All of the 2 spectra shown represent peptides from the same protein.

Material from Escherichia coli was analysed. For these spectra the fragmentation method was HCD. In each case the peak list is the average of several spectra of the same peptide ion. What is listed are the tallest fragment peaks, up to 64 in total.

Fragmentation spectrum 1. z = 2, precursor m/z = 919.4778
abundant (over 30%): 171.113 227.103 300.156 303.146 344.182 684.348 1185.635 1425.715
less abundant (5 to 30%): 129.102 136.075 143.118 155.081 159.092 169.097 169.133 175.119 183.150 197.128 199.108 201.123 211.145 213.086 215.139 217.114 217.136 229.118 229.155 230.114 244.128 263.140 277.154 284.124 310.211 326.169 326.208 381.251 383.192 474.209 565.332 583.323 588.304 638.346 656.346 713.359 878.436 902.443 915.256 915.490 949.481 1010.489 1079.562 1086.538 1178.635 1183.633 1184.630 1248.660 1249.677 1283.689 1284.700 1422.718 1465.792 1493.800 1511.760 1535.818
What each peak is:
303.146	y2 +HF
878.436	y7
949.481	y8 +A
1086.538	y9 +H
1425.715	y12 +PEL
713.359	y12(2+)
171.113	b2 +VA
300.156	b3 +E
1422.718	b13
1535.818	b14 +I
143.118	a2
Possible identities:
#1 VAEIPELHAVSEFIHF (prob. 0.99)

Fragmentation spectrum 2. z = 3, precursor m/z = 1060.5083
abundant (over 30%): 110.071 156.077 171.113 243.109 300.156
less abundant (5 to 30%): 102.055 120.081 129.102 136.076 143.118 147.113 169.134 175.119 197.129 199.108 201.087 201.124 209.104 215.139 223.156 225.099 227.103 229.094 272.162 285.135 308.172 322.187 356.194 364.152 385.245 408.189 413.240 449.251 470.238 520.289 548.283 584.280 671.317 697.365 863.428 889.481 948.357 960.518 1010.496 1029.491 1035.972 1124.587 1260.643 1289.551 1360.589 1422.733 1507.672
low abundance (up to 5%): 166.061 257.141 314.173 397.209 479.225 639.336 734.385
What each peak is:
156.077	y1 +H
243.109	y2 +S
356.194	y3 +L
470.238	y4 +N
584.280	y5 +N
697.365	y6 +I
1289.551	y11
1360.589	y12 +A
171.113	b2 +VA
300.156	b3 +E
413.240	b4 +I
639.336	b6 +PE
889.481	b8 +LH
960.518	b9 +A
1422.733	b13
225.099	y2-H2O
143.118	a2
272.162	a3
385.245	a4
199.108	PE-CO internal
201.087	AE internal
201.124	LS internal
209.104	HA internal
227.103	PE internal
229.094	NN internal
257.141	HF-CO internal
285.135	HF internal
308.172	HAV internal
314.173	AEI internal
322.187	LHA internal
364.152	SEF internal
548.283	PELHA internal
102.055	E immonium
110.071	H immonium
120.081	F immonium
Possible identities:
#1 VAEIPELHAVSEFIHFAC[Carbamidomethyl]TSEDINNLSH (prob. 0.99)

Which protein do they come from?
Adenylosuccinate lyase (purB, P0AB89).

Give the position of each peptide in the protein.
VAEIPELHAVSEFIHF (104-119), VAEIPELHAVSEFIHFACTSEDINNLSH (104-131).

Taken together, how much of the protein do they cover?
They cover 6% of the protein, 28 of its 456 residues.